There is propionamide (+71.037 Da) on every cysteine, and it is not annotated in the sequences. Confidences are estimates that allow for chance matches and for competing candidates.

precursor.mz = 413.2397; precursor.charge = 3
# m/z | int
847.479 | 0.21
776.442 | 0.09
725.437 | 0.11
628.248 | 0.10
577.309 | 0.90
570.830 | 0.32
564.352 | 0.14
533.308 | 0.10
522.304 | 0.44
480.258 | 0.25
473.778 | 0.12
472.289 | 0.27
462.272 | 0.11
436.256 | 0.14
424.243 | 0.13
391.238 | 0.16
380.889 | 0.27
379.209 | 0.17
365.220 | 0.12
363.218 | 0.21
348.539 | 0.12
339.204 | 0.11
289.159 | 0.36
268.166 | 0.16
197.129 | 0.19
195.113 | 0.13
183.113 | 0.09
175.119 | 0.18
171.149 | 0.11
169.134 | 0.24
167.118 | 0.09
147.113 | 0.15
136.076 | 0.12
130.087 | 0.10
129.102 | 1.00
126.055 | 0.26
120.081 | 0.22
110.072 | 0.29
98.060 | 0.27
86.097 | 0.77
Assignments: 577.309 is y5, 522.304 is y10++, 289.159 is y5++, 570.830 is y11++, 380.889 is y11+++, 480.258 is y4, 169.134 is internal PV-CO, 120.081 is imm F, 847.479 is y8, 197.129 is internal PV, 175.119 is y1, 379.209 is y3, 391.238 is b4, 268.166 is internal PVA, 436.256 is internal PPVAA, 564.352 is internal PPVAAK, 195.113 is b2, 424.243 is y8++, 348.539 is y10+++, 473.778 is y9++, 365.220 is internal PPVA, 339.204 is internal PVAA, 462.272 is b5, 533.308 is b6, 167.118 is a2, 776.442 is y7
Top hit: PPPVAAKPTFGR - 99%
Mods: none
Formula: C58H92N16O14
Share of listed intensity explained: 59%
Bonds covered: 10 of 11
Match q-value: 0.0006
Protein: Tight junction protein 2 (TJP2, Q9UDY2)
Position in protein: 1036-1047
Organism: Homo sapiens
Neutral mass: 1236.697 Da
Specificity: one end was not made by the enzyme

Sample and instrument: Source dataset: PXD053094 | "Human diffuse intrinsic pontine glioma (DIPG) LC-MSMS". organism=Homo sapiens. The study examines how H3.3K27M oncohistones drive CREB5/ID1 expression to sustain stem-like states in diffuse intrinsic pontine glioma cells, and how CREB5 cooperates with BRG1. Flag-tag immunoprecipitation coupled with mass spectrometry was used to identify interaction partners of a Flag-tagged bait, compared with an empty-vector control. The sample: material: anti-Flag immunoprecipitate from whole-cell lysate; extract: Flag affinity pull-down, SDS-PAGE gel bands. Peptides were produced with trypsin as the protease. Measured on Q Exactive HF (HCD).